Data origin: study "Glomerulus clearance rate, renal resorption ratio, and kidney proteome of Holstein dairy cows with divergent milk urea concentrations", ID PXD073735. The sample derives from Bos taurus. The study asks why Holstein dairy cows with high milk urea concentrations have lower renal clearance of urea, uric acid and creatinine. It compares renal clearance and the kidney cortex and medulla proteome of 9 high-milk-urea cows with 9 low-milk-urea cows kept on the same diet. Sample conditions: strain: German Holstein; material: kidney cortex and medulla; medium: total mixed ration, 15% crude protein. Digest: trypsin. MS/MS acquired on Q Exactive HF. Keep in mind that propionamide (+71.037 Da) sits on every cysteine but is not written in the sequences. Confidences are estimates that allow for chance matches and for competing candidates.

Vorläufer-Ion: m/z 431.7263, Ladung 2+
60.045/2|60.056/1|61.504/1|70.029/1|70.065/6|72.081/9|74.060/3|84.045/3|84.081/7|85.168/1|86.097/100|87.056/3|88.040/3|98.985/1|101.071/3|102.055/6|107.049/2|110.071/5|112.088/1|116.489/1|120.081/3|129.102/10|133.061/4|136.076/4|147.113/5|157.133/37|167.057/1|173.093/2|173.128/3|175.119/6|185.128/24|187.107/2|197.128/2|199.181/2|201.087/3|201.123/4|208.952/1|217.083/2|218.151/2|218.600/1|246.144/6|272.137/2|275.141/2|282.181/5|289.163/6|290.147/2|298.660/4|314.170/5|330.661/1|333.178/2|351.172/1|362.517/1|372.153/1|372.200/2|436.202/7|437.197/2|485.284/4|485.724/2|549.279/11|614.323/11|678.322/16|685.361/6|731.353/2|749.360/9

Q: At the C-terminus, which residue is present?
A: Arginine (R)

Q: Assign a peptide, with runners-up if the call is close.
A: LAEIM[+15.9949]NR
Posterior probability: 99%
Could also be: n/a

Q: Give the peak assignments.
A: 84.045 (imm(E-H2O)) | 86.097 (imm(L/I)) | 87.056 (imm(N)) | 102.055 (imm(E)) | 112.088 (imm(R-NH3)) | 157.133 (a2) | 173.093 (internal AE-CO) | 175.119 (y1) | 185.128 (b2) | 201.087 (internal AE) | 272.137 (y2-NH3) | 275.141 (y4++) | 289.163 (y2) | 314.170 (b3) | 330.661 (y5-H2O++) | 372.200 (y3-CH4SO) | 436.202 (y3) | 485.284 (y4-CH4SO) | 549.279 (y4) | 614.323 (y5-CH4SO) | 678.322 (y5) | 685.361 (y6-CH4SO) | 731.353 (y6-H2O) | 749.360 (y6)

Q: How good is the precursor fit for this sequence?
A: The computed m/z is 431.7262; the error is therefore +0.2 ppm.

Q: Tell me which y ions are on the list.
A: y1, y2, y3, y4, y5 and y6.

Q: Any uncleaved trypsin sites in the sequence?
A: There are none.